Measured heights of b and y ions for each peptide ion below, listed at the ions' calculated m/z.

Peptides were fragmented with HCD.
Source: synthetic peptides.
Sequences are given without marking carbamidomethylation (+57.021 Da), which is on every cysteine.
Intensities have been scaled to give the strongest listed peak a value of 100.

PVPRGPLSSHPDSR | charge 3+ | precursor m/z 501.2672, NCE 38
1) 175.119 [13] (y1)
2) 197.128 [11] (b2)
3) 237.619 [4] (y4(2+))
4) 254.156 [6] (b5(2+))
5) 262.151 [100] (y2)
6) 306.148 [4] (y5(2+))
7) 377.178 [5] (y3)
8) 450.282 [3] (b4)
9) 474.231 [47] (y4)
10) 507.304 [2] (b5)
11) 611.290 [6] (y5)
12) 620.825 [2] (b12(2+))
13) 653.337 [46] (y12(2+))
14) 698.322 [4] (y6)
15) 702.871 [8] (y13(2+))
16) 717.441 [2] (b7)
17) 785.354 [5] (y7)
18) 891.505 [12] (b9)
19) 898.438 [1] (y8)
20) 1028.564 [3] (b10)
21) 1052.512 [4] (y10)

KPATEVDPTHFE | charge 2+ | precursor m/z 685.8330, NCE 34
1) 148.060 [57] (y1)
2) 226.155 [29] (b2)
3) 295.129 [37] (y2)
4) 297.192 [16] (b3)
5) 371.193 [5] (b7(2+))
6) 398.240 [5] (b4)
7) 432.188 [89] (y3)
8) 470.243 [3] (b9(2+))
9) 527.282 [14] (b5)
10) 533.235 [11] (y4)
11) 538.772 [32] (b10(2+))
12) 621.786 [17] (y11(2+))
13) 626.351 [14] (b6)
14) 630.288 [100] (y5)
15) 741.378 [75] (b7)
16) 745.315 [21] (y6)
17) 838.430 [5] (b8)
18) 844.384 [14] (y7)
19) 939.478 [49] (b9)
20) 973.426 [8] (y8)
21) 1074.474 [13] (y9)
22) 1076.537 [11] (b10)
23) 1145.511 [17] (y10)
24) 1242.564 [24] (y11)

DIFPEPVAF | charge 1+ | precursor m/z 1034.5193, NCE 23
1) 229.118 [2] (b2)
2) 376.187 [6] (b3)
3) 433.245 [56] (y4)
4) 473.239 [3] (b4)
5) 602.282 [8] (b5)
6) 659.340 [100] (y6)
7) 699.335 [2] (b6)
8) 798.403 [28] (b7)
9) 806.408 [22] (y7)
10) 869.440 [26] (b8)

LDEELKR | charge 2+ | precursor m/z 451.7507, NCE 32
1) 175.119 [34] (y1)
2) 229.118 [35] (b2)
3) 273.174 [2] (y4(2+))
4) 303.214 [13] (y2)
5) 337.695 [18] (y5(2+))
6) 358.161 [7] (b3)
7) 395.209 [39] (y6(2+))
8) 416.298 [30] (y3)
9) 487.203 [1] (b4)
10) 545.341 [36] (y4)
11) 674.383 [72] (y5)
12) 789.410 [100] (y6)

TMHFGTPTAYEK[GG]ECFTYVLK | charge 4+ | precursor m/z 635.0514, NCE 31
1) 147.113 [67] (y1)
2) 260.197 [58] (y2)
3) 359.265 [32] (y3)
4) 370.154 [46] (b3)
5) 386.676 [26] (b7(2+))
6) 437.200 [14] (b8(2+))
7) 465.741 [9] (y7(2+))
8) 472.718 [10] (b9(2+))
9) 517.223 [21] (b4)
10) 522.329 [37] (y4)
11) 574.244 [23] (b5)
12) 589.287 [7] (y13(3+))
13) 621.638 [13] (y14(3+))
14) 623.376 [72] (y5)
15) 651.332 [52] (y9(2+))
16) 675.292 [100] (b6)
17) 715.853 [28] (y10(2+))
18) 770.445 [57] (y6)
19) 797.385 [63] (y11(2+))
20) 832.903 [42] (y12(2+))
21) 873.392 [10] (b8)
22) 883.427 [24] (y13(2+))
23) 930.475 [58] (y7)
24) 931.953 [9] (y14(2+))
25) 944.429 [21] (b9)
26) 1059.518 [51] (y8)
27) 1301.656 [10] (y9)

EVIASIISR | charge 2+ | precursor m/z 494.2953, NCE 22
1) 175.119 [3] (y1)
2) 229.118 [52] (b2)
3) 262.151 [22] (y2)
4) 323.698 [5] (y6(2+))
5) 342.202 [16] (b3)
6) 375.235 [43] (y3)
7) 380.240 [33] (y7(2+))
8) 413.239 [7] (b4)
9) 488.319 [32] (y4)
10) 500.271 [2] (b5)
11) 575.351 [91] (y5)
12) 646.388 [100] (y6)
13) 759.472 [75] (y7)